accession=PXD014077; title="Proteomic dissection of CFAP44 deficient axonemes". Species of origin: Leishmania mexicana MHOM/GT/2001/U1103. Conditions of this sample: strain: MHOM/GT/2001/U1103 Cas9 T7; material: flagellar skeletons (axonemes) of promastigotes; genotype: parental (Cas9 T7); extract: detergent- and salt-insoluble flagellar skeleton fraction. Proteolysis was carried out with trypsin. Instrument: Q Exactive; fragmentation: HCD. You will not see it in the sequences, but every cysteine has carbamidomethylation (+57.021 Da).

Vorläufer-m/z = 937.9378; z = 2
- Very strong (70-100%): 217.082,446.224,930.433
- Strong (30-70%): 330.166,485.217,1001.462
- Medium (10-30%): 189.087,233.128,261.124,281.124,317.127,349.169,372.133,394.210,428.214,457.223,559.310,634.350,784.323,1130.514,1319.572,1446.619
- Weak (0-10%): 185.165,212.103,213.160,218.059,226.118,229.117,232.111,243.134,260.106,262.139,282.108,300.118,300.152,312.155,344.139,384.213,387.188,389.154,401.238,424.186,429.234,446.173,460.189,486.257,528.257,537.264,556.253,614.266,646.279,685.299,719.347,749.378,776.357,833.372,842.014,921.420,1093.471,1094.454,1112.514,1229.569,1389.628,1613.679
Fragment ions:
int(LV-CO) 185.17
a2 189.09
int(PGG) 212.10
int(LV) 213.16
b2 217.08
int(GC) 218.06
int(APG) 226.12
int(VE) 229.12
int(CV-CO) 232.11
int(EL) 243.13
int(CV) 260.11
y2 262.14
int(PSD-H2O) 282.11
int(PSD) 300.12
b3-H2O 312.16
int(VGC) 317.13
b3 330.17
y3 349.17
int(PGGC) 372.13
a4 401.24
y4-H2O 428.21
b4 429.23
int(GCVE) 446.17
y4 446.22
int(PGGCI) 485.22
b5 486.26
y5 559.31
b6 646.28
y6 719.35
y7 776.36
y8 833.37
y9 930.43
y10 1001.46
y11-H2O 1112.51
y11 1130.51
y12 1229.57
y13 1389.63
y14 1446.62
Putative IDs: {"SELVGCVEAPGGCIPSDK": 0.99}
Modified residues: only the fixed ones | Elemental formula: C77H127N21O29S2 | Calculated mass: 1873.8550 Da | Precursor error: +3.2 ppm | Species: Leishmania mexicana | Measured neutral mass: 1873.861 Da
Probably mixed in: YPYMPEGDGDDTGTSLR (2+, m/z 937.40): b2 261.12, b3 424.19, y6 634.35, y7 749.38, y9 921.42, y11 1093.47, y13 1319.57, y15 1613.68